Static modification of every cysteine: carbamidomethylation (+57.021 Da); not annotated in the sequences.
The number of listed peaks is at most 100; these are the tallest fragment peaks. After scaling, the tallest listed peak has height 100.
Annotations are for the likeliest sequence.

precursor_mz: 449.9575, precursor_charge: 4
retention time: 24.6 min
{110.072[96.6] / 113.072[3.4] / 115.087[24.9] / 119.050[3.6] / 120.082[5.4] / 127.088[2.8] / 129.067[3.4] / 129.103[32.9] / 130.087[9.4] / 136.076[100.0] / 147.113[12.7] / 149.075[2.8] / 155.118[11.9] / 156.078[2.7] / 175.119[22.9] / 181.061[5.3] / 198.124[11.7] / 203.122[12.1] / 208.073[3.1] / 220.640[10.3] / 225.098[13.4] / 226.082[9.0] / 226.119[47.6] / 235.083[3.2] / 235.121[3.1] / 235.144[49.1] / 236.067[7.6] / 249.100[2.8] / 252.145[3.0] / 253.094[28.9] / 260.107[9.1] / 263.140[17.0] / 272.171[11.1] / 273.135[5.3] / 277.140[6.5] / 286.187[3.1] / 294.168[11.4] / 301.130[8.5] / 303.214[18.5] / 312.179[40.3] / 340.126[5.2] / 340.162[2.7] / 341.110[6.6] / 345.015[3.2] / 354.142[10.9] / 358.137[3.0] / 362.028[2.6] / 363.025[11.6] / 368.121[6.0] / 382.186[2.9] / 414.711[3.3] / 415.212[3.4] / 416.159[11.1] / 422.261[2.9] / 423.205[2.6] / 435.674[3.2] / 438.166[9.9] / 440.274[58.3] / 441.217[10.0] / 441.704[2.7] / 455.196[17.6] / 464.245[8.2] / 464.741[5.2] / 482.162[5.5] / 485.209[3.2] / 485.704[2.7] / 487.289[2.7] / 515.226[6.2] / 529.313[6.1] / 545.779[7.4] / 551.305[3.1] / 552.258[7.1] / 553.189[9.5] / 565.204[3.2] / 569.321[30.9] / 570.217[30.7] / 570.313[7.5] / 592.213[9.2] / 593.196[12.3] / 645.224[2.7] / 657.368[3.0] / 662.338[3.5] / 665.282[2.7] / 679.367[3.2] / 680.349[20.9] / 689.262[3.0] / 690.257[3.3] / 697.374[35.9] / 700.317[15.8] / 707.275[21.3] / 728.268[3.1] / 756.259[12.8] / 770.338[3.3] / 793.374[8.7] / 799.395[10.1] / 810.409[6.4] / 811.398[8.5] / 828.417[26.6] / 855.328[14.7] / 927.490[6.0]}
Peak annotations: 136.08 is imm. Y | 110.07 is imm. H | 440.27 is y3 | 235.14 is internal YV-CO | 226.12 is b2 | 697.37 is y5 | 129.10 is y1-H2O | 569.32 is y4 | 570.22 is b5 | 253.09 is internal DH | 828.42 is y6 | 707.28 is b6 | 680.35 is y5-NH3 | 303.21 is y2 | 263.14 is internal YV | 225.10 is internal DH-CO | 147.11 is y1 | 198.12 is a2 | 294.17 is internal HR | 416.16 is internal DHY | 354.14 is b6^2 | 220.64 is y3^2 | 438.17 is b4-NH3 | 553.19 is b5-NH3 | 130.09 is y1-NH3 | 260.11 is internal MQ | 301.13 is internal HY | 464.25 is y7^2 | 545.78 is y8^2 | 810.41 is y6-H2O | 515.23 is internal DHYV | 927.49 is y7 | 368.12 is internal DDH | 482.16 is internal NDDH | 273.14 is internal HY-CO | 415.21 is y6^2+i | 414.71 is y6^2 | 679.37 is y5-H2O | 485.21 is b8^2 | 435.67 is b7^2 | 286.19 is y2-NH3 | 551.31 is y4-H2O | 358.14 is internal QND | 689.26 is b6-H2O | 422.26 is y3-H2O | 340.16 is b3
Putative peptide: PQNDDHYVMQEHRK (0.99)
Mods: none; Molecular formula: C75H113N25O25S; Cleavages seen: 11 of 13; Protein's organism: Homo sapiens; Precursor neutral mass: 1795.801 Da

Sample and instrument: Material from Homo sapiens was analysed. Fragmentation by HCD.